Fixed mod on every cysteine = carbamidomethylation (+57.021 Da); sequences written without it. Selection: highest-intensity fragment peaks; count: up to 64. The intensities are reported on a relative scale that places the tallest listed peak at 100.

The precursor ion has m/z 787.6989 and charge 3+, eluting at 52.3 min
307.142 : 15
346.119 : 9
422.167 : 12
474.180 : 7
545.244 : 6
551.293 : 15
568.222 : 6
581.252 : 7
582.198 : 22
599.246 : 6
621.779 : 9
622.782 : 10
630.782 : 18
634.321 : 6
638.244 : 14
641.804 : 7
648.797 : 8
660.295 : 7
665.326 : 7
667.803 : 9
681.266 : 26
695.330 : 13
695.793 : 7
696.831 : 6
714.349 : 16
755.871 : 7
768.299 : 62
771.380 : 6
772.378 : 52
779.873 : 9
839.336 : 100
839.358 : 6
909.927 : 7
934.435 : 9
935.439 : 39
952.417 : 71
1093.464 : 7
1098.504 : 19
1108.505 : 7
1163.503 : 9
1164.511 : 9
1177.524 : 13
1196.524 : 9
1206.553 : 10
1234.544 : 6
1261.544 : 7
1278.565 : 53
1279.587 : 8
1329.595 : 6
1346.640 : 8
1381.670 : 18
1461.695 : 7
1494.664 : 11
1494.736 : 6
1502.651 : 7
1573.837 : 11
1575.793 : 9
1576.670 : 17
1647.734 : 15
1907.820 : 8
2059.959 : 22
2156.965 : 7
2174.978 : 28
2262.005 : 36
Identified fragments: 307.142 [y2] | 422.167 [y3] | 582.198 [y4] | 681.266 [y5] | 768.299 [y6] | 839.336 [y7] | 952.417 [y8] | 1647.734 [y14] | 2059.959 [y18] | 2174.978 [y19] | 2262.005 [y20] | 714.349 [b7] | 1108.505 [b10] | 648.797 [b12(2+)] | 2156.965 [y19-H2O] | 1177.524 [b11-H2O] | 1278.565 [b12-H2O] | 696.831 [b13-NH3(2+)] | 1575.793 [b15-H2O]
Best hit: VSDNQGLHQESTILASVCDCK
Estimated confidence: 99%
Calculated monoisotopic mass: 2360.0737 Da
Precursor mass error: +0.5 ppm
Explained intensity: 52%
Bond coverage: 13 of 20
Residues the ladder does not order: N4-L7, H8-E10, S11-T12, C20-K21

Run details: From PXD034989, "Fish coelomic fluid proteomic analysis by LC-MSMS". Digest: trypsin. The mass spectrometer was timsTOF Pro.